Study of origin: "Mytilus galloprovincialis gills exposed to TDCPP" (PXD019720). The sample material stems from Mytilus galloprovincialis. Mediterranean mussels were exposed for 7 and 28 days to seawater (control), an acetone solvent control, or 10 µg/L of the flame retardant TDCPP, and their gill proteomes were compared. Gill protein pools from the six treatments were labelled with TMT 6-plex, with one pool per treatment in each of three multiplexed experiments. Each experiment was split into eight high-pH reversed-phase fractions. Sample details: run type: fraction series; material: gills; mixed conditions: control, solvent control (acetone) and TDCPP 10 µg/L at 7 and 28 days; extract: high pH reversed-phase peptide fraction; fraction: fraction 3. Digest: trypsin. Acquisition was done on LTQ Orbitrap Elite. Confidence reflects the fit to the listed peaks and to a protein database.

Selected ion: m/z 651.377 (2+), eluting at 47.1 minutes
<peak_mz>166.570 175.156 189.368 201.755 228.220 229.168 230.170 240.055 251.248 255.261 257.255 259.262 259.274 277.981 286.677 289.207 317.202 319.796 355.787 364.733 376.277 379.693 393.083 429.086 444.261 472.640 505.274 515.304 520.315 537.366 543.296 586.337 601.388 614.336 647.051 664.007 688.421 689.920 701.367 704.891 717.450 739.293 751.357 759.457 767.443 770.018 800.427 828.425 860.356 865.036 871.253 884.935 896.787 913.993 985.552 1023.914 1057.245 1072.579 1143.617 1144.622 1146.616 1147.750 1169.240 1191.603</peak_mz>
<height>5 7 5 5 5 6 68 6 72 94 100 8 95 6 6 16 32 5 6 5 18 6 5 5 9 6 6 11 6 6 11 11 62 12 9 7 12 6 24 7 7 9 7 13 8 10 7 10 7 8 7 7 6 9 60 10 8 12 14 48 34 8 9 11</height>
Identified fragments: whole tag 230.170, a1 289.207, b1 317.202, y1 376.277, a3 515.304, b3 543.296, a4 586.337, y3 601.388, b4 614.336, y4 688.421, b5 701.367, y5 759.457, y7 985.552
Potential peptides:
#1 [TMT6plex]-SPEASPQK[TMT6plex] (98%)
Chemical formula: C51[13C]8H98N12[15N]2O18 | Intensity explained: 31% | Backbone bonds with an ion: 5 of 7